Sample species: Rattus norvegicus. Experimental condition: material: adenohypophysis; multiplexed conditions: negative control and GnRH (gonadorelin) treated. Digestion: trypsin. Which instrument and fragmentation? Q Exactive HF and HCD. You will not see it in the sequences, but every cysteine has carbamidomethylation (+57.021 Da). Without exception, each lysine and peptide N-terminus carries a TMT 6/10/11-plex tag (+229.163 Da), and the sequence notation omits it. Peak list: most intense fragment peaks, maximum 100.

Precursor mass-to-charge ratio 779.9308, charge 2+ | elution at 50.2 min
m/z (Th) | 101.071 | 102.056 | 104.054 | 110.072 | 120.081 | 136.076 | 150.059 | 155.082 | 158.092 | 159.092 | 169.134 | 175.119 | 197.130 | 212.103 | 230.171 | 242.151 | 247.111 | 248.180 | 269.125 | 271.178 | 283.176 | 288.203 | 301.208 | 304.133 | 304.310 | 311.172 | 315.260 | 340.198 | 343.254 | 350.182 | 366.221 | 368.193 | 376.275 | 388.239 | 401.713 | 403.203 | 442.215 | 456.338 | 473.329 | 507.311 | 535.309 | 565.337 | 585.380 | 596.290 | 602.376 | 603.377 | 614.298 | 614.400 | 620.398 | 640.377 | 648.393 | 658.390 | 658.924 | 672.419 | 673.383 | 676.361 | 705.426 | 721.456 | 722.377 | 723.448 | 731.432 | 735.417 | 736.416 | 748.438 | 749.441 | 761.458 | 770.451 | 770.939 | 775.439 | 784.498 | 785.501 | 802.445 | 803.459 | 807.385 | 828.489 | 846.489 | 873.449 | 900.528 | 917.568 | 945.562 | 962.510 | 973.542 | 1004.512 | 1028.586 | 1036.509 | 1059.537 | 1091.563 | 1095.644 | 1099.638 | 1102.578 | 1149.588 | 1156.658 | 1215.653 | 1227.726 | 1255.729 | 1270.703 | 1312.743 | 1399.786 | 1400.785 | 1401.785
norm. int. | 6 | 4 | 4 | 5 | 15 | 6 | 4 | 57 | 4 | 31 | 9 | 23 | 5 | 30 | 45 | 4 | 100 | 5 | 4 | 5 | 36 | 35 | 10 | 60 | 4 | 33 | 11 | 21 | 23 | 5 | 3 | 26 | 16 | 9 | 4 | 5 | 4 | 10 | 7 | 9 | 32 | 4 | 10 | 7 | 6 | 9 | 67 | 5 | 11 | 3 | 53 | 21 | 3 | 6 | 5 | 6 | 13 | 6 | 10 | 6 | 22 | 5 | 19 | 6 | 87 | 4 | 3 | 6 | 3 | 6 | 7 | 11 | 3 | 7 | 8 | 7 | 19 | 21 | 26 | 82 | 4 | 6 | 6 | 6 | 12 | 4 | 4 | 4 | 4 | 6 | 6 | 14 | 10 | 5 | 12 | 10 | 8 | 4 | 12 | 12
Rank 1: ASFITPVPGGVGPM
Assignment confidence: near certain, 99%
Close rivals: none
Modifications: only the fixed ones | Chemical formula: C69[13C]4H116N15[15N]O19S | Mass error: +2.7 ppm | Intensity explained: 58% | Bond coverage: 12 of 13 | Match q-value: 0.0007 | Order taken from the database: P8-G9
Matched peaks: 104.054: immonium M, 120.081: immonium F, 150.059: y1, 155.082: int PG, 169.134: int PV-28, 197.130: int PV, 212.103: int PGG, 230.171: cleaved tag, 247.111: y2, 301.208: b1, 304.133: y3, 311.172: int VPGG, 368.193: int PGGVG, 388.239: b2, 403.203: y4, 507.311: a3, 535.309: b3, 614.298: y7, 620.398: a4, 648.393: b4, 731.432: b5-18, 749.441: b5, 828.489: b6-18, 846.489: b6, 917.568: a7, 945.562: b7, 1099.638: b9, 1156.658: b10, 1227.726: a11, 1255.729: b11, 1312.743: b12